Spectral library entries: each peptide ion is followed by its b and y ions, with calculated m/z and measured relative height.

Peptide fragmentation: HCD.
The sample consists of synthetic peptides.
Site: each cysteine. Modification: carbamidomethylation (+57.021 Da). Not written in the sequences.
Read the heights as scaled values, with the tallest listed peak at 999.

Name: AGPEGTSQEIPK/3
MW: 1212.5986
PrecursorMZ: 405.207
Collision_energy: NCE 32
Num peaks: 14
129.066 243 b(2)
147.113 332 y(1)
179.128 14 y(3)^2
226.119 17 b(3)
244.166 999 y(2)
355.161 16 b(4)
357.250 138 y(3)
486.292 121 y(4)
543.277 28 y(10)^2
614.351 20 y(5)
701.383 23 y(6)
802.430 15 y(7)
859.452 81 y(8)
988.495 46 y(9)

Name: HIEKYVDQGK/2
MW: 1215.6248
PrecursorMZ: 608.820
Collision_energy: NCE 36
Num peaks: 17
147.113 210 y(1)
204.134 454 y(2)
251.150 949 b(2)
332.193 446 y(3)
380.193 166 b(3)
419.227 58 y(7)^2
447.220 419 y(4)
508.288 75 b(4)
546.288 254 y(5)
671.351 68 b(5)
709.352 430 y(6)
770.420 78 b(6)
837.446 333 y(7)
885.446 210 b(7)
966.489 999 y(8)
1013.505 67 b(8)
1079.573 274 y(9)

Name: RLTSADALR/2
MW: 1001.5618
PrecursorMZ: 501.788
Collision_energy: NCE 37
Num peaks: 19
175.119 952 y(1)
265.158 4 b(5)^2
270.192 29 b(2)
288.203 45 y(2)
322.672 23 b(6)^2
358.190 13 b(7)^2
359.240 999 y(3)
371.240 24 b(3)
414.732 3 b(8)^2
458.272 34 b(4)
474.267 39 y(4)
529.309 94 b(5)
545.304 44 y(5)
632.336 104 y(6)
644.336 998 b(6)
715.373 400 b(7)
733.384 259 y(7)
828.457 116 b(8)
846.468 199 y(8)